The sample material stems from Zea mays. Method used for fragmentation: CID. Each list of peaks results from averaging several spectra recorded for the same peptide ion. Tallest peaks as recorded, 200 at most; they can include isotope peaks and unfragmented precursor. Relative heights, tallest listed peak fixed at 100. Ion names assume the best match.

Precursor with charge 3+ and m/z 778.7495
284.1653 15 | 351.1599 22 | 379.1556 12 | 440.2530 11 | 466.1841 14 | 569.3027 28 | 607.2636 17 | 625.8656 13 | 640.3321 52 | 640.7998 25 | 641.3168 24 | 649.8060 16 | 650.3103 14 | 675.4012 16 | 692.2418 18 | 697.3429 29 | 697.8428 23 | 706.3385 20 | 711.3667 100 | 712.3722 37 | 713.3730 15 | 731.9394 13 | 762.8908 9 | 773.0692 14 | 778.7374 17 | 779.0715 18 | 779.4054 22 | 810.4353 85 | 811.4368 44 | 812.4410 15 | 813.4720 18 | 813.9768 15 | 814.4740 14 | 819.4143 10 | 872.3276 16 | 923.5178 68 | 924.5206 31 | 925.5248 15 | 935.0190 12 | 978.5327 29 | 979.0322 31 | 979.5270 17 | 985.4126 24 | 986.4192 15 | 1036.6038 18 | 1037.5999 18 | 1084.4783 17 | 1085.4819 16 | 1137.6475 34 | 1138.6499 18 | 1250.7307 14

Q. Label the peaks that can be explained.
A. 284.1653 [y2]; 351.1599 [a4]; 379.1556 [b4]; 440.2530 [y4]; 466.1841 [b5]; 569.3027 [y5]; 625.8656 [y12 2+]; 640.3321 [y6]; 675.4012 [y13 2+]; 692.2418 [b7-NH3]; 711.3667 [y7]; 712.3722 [y7 13C]; 713.3730 [y7 13C2]; 731.9394 [y14 2+]; 773.0692 [precursor-NH3 3+]; 778.7374 [precursor 3+]; 779.0715 [precursor 3+ 13C]; 779.4054 [precursor 3+ 13C2]; 810.4353 [y8]; 811.4368 [y8 13C]; 812.4410 [y8 13C2]; 813.4720 [y15 2+]; 813.9768 [y15 2+ 13C]; 814.4740 [y15 2+ 13C2]; 872.3276 [b8]; 923.5178 [y9]; 924.5206 [y9 13C]; 925.5248 [y9 13C2]; 935.0190 [y17 2+]; 978.5327 [y18 2+]; 979.0322 [y18 2+ 13C]; 979.5270 [y18 2+ 13C2]; 985.4126 [b9]; 986.4192 [b9 13C]; 1036.6038 [y10]; 1037.5999 [y10 13C]; 1084.4783 [b10]; 1085.4819 [b10 13C]; 1137.6475 [y11]; 1138.6499 [y11 13C]; 1250.7307 [y12]

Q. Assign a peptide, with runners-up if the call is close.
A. SSGFSNEYIVITILVAAEGVHK
Assignment confidence: 99%
Other contenders: n/a

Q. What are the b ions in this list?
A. b4, b5, b8, b9 and b10.